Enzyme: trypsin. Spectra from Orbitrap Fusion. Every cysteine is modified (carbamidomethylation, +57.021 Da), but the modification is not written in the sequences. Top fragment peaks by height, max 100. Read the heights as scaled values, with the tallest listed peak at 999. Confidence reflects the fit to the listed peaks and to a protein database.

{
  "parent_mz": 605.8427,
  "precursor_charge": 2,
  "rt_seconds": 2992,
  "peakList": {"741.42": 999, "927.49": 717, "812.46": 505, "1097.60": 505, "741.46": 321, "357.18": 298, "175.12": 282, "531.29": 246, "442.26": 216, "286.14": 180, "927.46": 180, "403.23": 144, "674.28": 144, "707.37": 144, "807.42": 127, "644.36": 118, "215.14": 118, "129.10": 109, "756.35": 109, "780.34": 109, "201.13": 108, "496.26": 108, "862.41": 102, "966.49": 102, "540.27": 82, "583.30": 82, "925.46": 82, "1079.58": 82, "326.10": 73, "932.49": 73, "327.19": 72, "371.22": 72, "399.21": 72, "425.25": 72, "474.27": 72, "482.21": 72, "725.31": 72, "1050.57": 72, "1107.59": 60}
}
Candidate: LGLDAPLGAIDR, 0.99
Mods: none; Elemental formula: C53H91N15O17; Theoretical neutral mass: 1209.6717 Da; Error: -0.7 ppm; Bonds covered: 9 of 11; Neutral mass: 1209.671 Da
Peak identities:
- y1, 175.12
- y3, 403.23
- y4, 474.27
- y5, 531.29
- y6, 644.36
- y7, 741.42
- y7++, 371.22
- y8, 812.46
- y9, 927.49
- y11, 1097.60
- y11-H2O, 1079.58
- int. GLD, 286.14
- int. GLDA, 357.18